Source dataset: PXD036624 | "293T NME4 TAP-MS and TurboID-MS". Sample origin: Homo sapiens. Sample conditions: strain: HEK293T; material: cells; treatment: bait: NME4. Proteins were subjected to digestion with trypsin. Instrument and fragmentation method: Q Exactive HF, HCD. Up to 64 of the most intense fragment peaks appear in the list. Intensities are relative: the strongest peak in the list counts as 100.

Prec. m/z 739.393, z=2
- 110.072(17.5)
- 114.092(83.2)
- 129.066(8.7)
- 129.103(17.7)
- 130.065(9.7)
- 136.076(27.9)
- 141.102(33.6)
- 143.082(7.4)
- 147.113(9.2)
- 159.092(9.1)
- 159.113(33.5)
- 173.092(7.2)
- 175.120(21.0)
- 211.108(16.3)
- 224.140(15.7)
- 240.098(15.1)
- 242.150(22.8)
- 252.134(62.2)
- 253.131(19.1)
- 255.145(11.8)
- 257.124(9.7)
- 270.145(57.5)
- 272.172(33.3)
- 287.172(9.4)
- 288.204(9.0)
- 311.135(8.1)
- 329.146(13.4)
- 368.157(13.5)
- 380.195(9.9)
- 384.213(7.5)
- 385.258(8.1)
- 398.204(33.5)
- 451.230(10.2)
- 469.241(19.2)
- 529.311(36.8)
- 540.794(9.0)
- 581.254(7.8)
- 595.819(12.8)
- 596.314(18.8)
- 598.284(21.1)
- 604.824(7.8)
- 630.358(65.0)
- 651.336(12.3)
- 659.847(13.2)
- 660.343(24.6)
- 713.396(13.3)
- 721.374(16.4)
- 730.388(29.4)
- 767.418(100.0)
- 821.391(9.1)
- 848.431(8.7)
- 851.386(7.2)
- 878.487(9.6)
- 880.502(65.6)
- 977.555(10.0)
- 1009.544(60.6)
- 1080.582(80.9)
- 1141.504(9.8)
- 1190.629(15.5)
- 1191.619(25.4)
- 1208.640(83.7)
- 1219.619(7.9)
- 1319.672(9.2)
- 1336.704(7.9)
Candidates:
* (+42.01)-VQQAELHTGSLPR | likely, 65%
Observed mass: 1476.771 Da
Marked peaks:
imm(H) 110.07
a1 114.09
y1 175.12
a2 242.15
b2-H2O 252.13
y2-NH3 255.15
QQ internal 257.12
b2 270.15
y2 272.17
QAE-H2O internal 311.14
QAE internal 329.15
b3-H2O 380.20
y7^2 384.21
y3 385.26
b3 398.20
b4-H2O 451.23
b4 469.24
y5 529.31
y10^2 540.79
b5-NH3 581.25
y11-H2O^2 595.82
y11-NH3^2 596.31
b5 598.28
y11^2 604.82
y6 630.36
y12-H2O^2 659.85
y12-NH3^2 660.34
precursor-H2O^2 730.39
y7 767.42
b7 848.43
y8 880.50
y9 1009.54
y10 1080.58
y11-H2O 1190.63
y11-NH3 1191.62
y11 1208.64
y12-NH3 1319.67
y12 1336.70